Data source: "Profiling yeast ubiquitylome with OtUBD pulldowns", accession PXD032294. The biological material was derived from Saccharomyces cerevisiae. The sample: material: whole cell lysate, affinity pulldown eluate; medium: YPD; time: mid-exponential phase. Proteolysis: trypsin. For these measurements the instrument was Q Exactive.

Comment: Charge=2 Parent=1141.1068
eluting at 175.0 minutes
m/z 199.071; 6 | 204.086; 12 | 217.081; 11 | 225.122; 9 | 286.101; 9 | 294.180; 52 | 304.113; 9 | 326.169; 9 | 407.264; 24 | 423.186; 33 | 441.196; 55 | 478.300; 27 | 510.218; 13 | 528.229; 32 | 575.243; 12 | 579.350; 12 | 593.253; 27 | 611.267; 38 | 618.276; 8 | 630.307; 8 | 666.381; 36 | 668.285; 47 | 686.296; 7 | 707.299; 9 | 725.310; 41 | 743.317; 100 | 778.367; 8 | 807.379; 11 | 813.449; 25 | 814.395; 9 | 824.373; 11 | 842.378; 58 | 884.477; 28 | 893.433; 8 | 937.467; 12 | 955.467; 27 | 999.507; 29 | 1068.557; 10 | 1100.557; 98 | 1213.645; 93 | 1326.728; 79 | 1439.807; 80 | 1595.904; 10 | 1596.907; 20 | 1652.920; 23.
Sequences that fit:
1. (-17.03)-QLTDSTGGVLLLTDAFSTAIFK (confidence 99%)
PTMs: cyclisation to pyroglutamate on the N-terminus; Chemical formula: C104H165N23O34; Mass error: +4.4 ppm; Intensity explained: 90%; Protein's organism: Saccharomyces cerevisiae
Peak labels: internal TD-H2O at 199.071, internal TD at 217.081, b2 at 225.122, internal TDS-H2O at 286.101, y2 at 294.180, internal TDS at 304.113, b3 at 326.169, y3 at 407.264, b4-H2O at 423.186, b4 at 441.196, y4 at 478.300, b5-H2O at 510.218, b5 at 528.229, y5 at 579.350, b6-H2O at 611.267, y6 at 666.381, b7-H2O at 668.285, b7 at 686.296, b8-H2O at 725.310, b8 at 743.317, y7 at 813.449, a9 at 814.395, b9-H2O at 824.373, b9 at 842.378, y8 at 884.477, b10-H2O at 937.467, b10 at 955.467, y9 at 999.507, b11 at 1068.557, y10 at 1100.557, y11 at 1213.645, y12 at 1326.728, y13 at 1439.807, y15 at 1595.904, y16 at 1652.920